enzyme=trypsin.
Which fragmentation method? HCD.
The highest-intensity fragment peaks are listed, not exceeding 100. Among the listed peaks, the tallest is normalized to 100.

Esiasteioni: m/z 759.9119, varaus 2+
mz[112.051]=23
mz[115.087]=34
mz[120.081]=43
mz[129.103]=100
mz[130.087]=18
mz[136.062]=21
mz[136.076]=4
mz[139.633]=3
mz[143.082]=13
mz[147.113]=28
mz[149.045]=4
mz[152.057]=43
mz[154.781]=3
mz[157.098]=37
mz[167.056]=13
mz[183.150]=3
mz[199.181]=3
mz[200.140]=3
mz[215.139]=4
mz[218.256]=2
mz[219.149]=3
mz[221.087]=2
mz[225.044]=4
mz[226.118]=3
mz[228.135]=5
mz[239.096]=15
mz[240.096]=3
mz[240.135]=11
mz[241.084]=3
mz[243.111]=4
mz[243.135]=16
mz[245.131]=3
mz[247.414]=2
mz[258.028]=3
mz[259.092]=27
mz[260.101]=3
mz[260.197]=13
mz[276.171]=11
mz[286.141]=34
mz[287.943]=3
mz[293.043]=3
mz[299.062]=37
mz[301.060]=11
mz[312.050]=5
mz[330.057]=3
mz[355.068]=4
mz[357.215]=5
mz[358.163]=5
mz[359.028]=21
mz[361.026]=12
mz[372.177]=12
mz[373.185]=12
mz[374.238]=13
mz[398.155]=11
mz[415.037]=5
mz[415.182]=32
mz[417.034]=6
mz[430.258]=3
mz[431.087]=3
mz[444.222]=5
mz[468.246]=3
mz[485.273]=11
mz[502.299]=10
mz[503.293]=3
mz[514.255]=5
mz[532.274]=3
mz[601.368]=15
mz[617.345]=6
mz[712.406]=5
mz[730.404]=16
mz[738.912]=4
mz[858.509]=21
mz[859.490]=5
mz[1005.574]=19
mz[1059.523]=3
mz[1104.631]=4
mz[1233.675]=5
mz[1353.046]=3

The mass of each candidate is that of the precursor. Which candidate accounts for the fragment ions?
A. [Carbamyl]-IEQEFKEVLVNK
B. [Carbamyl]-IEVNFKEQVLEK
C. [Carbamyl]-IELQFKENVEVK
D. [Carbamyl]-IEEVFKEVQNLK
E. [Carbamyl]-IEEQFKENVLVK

Candidate D: [Carbamyl]-IEEVFKEVQNLK. Match counts for b and y ions: 5 for A, 5 for B, 5 for C, 16 for D and 7 for E.

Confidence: 0.99
Ions assigned: 147.113 y1 | 260.197 y2 | 374.238 y3 | 502.299 y4 | 601.368 y5 | 730.404 y6 | 858.509 y7 | 1005.574 y8 | 503.293 y8^2 | 1104.631 y9 | 1233.675 y10 | 617.345 y10^2 | 157.098 b1 | 286.141 b2 | 415.182 b3 | 514.255 b4 | 130.087 y1-17 | 357.215 y3-17 | 485.273 y4-17 | 712.406 y6-18 | 129.103 a1 | 200.140 VQ-28 internal | 228.135 VQ internal | 241.084 EE-18 internal | 243.111 QN internal | 259.092 EE internal | 276.171 FK internal | 358.163 EEV internal | 120.081 imm F